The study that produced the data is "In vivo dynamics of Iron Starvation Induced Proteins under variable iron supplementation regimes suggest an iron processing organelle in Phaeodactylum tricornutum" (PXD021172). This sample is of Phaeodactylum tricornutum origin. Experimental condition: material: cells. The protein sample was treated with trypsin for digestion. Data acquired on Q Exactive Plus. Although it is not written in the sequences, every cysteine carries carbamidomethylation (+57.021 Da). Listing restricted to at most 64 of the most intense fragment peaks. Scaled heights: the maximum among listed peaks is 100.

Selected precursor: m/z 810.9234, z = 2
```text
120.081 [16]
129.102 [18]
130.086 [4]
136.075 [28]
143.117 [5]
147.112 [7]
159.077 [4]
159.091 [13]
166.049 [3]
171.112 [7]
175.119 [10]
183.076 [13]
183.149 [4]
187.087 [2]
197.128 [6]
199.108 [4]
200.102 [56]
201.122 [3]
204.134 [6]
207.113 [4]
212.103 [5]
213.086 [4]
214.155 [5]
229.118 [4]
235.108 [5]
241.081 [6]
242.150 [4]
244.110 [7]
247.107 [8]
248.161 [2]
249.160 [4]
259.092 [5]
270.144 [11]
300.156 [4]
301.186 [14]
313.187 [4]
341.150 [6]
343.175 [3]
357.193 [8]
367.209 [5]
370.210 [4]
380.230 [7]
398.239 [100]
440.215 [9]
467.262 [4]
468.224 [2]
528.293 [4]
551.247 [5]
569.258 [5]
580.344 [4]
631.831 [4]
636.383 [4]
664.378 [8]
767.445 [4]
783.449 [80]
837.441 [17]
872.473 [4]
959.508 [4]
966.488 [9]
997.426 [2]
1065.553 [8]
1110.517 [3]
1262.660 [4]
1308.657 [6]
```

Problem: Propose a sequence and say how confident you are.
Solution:
1. AQIGWVEPENVPPGK (secure, 99%)

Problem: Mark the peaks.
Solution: {"y_1-H2O": 129.102, "y_1-NH3": 130.086, "internal-IG-CO": 143.117, "y_1": 147.112, "W immonium": 159.091, "internal-IG": 171.112, "b_2-NH3": 183.076, "internal-VP": 197.128, "b_2": 200.102, "internal-VE-CO": 201.122, "y_2": 204.134, "internal-QI-CO": 214.155, "internal-VE": 229.118, "internal-QI": 242.150, "internal-GW": 244.110, "y_3": 301.186, "b_3": 313.187, "internal-GWV": 343.175, "internal-IGW": 357.193, "b_4": 370.210, "y_4-H2O": 380.230, "y_4": 398.239, "internal-PENV": 440.215, "y_8": 837.441, "y_9": 966.488, "y_10": 1065.553, "y_12": 1308.657}